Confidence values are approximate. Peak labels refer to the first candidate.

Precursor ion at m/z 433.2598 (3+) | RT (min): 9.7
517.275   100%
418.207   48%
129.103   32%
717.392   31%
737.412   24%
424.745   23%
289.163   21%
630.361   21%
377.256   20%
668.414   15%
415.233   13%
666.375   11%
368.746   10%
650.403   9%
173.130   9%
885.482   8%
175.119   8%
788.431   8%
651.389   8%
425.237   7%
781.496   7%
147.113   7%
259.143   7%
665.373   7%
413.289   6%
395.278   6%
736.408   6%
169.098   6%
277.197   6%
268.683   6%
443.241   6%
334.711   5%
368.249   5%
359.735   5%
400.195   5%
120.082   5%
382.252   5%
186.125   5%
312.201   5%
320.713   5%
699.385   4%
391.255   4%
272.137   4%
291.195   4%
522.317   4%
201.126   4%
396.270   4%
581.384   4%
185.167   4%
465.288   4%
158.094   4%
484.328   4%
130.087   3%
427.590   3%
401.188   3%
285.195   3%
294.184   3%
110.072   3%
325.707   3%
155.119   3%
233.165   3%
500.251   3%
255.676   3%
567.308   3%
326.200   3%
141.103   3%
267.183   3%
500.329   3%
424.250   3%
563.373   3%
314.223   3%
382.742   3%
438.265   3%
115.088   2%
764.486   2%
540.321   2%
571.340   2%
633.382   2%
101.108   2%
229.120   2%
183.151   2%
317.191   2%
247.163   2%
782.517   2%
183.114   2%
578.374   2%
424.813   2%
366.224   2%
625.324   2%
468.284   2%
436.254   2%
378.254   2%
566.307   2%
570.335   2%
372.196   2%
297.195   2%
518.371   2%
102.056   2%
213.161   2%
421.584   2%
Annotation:
175.119,y1 +R
289.163,y2 +N
418.207,y3 +E
517.275,y4 +V
259.143,y4^2
630.361,y5 +I
717.392,y6 +S
788.431,y7 +A
885.482,y8 +P
443.241,y8^2
186.125,b2 +KG
314.223,b3 +K
413.289,b4 +V
255.676,b5^2 +P
581.384,b6 +A
291.195,b6^2
668.414,b7 +S
334.711,b7^2
781.496,b8 +I
391.255,b8^2
158.094,y1-NH3
272.137,y2-NH3
400.195,y3-H2O
500.251,y4-NH3
699.385,y6-H2O
169.098,b2-NH3
297.195,b3-NH3
395.278,b4-H2O
247.163,b5-NH3^2
563.373,b6-H2O
650.403,b7-H2O
651.389,b7-NH3
325.707,b7-H2O^2
326.200,b7-NH3^2
382.252,b8-H2O^2
382.742,b8-NH3^2
101.108,a1
427.590,parent-NH3^3
173.130,int. SI-CO
183.114,int. SI-H2O
185.167,int. IV-CO
201.126,int. SI
213.161,int. IV
229.120,int. VE
285.195,int. GKV
468.284,int. PASIV
102.056,E immonium
Proposed sequence: KGKVPASIVENR
Conf.: very high
Modified residues: none; Precursor error: +4.8 ppm; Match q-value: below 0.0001; Protein's organism: Nitratidesulfovibrio vulgaris; Order not shown by the fragments: K1-G2

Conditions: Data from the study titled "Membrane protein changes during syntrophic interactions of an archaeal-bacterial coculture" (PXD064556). The study covers Nitratidesulfovibrio vulgaris str. Hildenborough and Methanococcus maripaludis S2. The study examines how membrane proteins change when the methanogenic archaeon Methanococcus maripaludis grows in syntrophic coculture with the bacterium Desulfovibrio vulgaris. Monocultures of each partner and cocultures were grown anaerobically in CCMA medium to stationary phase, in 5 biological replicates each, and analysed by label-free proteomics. Sample conditions: material: whole cells; medium: CCMA medium, anaerobic, 37 °C; time: stationary phase. Proteins were subjected to digestion with trypsin. How were the spectra acquired? On Orbitrap Exploris 480, using HCD.